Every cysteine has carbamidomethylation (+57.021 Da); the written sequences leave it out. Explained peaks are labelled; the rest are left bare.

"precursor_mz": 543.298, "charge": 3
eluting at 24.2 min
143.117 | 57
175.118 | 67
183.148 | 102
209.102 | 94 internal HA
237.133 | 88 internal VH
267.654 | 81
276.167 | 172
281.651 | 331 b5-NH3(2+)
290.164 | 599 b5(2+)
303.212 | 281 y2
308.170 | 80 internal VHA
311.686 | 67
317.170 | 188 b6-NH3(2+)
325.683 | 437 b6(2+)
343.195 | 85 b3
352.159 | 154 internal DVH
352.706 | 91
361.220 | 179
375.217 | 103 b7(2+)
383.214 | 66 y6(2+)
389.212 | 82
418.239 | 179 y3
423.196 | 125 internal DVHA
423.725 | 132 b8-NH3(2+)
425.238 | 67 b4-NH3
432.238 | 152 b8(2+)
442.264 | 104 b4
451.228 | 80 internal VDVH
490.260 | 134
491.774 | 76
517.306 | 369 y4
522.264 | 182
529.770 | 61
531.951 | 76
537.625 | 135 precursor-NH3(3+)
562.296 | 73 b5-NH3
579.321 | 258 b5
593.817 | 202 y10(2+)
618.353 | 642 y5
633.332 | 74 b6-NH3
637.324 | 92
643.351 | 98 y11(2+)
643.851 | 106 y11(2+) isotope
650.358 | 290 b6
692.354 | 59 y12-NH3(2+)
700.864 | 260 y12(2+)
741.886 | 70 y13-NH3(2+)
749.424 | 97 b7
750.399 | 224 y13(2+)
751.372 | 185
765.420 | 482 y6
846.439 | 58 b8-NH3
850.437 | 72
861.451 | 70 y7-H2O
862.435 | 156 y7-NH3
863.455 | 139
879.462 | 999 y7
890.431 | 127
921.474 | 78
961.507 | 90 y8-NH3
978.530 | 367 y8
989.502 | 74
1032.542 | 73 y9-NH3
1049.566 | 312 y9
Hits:
1) KVDVHAVNFTVDRK (secure, 99%)
Modifications: none
Elemental formula: C72H118N22O21
Theoretical neutral mass: 1626.8842 Da
Intensity explained: 80%
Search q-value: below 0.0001
From protein: Sigma 54 modulation protein/ribosomal protein S30EA (Fjoh_1935, A5FIJ8)
Residues: 2-15
Protein's organism: Flavobacterium johnsoniae
Observed mass: 1626.872 Da

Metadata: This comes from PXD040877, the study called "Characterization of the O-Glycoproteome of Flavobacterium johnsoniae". Derived from Flavobacterium johnsoniae UW101. Proteins were proteolysed with trypsin. Acquisition was done on Orbitrap Fusion Lumos.